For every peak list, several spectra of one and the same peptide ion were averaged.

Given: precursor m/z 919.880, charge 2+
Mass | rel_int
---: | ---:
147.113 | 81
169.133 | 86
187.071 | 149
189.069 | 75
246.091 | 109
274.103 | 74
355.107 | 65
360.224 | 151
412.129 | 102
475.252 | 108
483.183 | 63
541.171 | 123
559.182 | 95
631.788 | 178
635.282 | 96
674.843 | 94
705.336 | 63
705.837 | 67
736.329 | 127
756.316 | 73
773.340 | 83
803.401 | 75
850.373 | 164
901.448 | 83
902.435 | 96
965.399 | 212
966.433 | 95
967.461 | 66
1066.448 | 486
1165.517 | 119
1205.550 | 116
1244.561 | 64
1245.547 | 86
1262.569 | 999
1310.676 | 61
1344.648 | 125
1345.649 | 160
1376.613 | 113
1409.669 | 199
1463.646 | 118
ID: [+58.0055]-GMGESNPVTGNTC[+58.0055]DNVK
Confidence: 0.90
Mods: carboxymethylation on the N-terminus and carboxymethylation on C13; Formula: C71H115N21O32S2; Intensity explained: 8%; Cleavages seen: 4 of 16; From protein: Outer membrane protein A (ompA, P0A910); Species: Escherichia coli; Residues whose order the peaks leave open: G1-N6, P7-C13, N15-V16
Annotation:
* 147.113 = y1
* 360.224 = y3
* 475.252 = y4
* 1205.550 = y11

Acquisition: Sample source (organism): Escherichia coli. The method of fragmentation was HCD.